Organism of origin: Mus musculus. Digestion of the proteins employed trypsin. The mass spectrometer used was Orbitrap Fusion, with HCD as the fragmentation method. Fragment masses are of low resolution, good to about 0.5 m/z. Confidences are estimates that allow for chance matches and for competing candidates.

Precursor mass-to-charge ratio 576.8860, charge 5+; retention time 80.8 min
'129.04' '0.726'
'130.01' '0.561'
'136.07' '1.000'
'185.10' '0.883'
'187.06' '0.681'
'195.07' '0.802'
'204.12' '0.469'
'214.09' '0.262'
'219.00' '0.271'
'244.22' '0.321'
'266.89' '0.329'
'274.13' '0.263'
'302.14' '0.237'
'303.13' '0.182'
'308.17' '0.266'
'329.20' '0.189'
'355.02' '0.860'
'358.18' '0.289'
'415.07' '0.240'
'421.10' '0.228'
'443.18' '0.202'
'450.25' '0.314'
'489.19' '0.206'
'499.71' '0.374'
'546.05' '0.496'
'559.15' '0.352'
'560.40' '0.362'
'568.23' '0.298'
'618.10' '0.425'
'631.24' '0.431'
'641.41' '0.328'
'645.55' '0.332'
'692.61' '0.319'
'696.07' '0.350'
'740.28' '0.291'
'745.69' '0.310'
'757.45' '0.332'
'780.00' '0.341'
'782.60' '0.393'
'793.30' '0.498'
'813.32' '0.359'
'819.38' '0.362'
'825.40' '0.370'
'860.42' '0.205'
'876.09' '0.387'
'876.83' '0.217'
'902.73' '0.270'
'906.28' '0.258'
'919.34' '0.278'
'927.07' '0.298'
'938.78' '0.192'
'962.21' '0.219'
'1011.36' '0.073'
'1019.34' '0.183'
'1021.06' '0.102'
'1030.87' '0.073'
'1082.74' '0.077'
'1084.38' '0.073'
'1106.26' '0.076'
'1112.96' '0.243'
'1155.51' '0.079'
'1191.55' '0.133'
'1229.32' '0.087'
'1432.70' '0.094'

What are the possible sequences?
VIGHYSGEDATDAFRAFHLDLDFVGK [99%]

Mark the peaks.
129.04 y1-H2O, 136.07 imm(Y), 185.10 a2, 204.12 y2, 329.20 b6++, 358.18 b7++, 450.25 y4, 546.05 y14+++, 618.10 y16+++, 793.30 y7, 825.40 y22+++ or b8-H2O, 860.42 b23+++, 876.09 y15++, 906.28 y8 or b25-H2O+++, 919.34 b17++, 962.21 y17++, 1011.36 b10-H2O, 1019.34 y18++, 1084.38 y19++, 1112.96 y20++

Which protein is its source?
Acyl-CoA 6-desaturase (Fads2, Q9Z0R9), residues 59 to 84.

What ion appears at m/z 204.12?
m/z 204.12 corresponds to y2, i.e. the last 2 residues (GK), charge 1+.

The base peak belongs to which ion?
m/z 136.07 is assigned as imm(Y), that is, the immonium ion of tyrosine.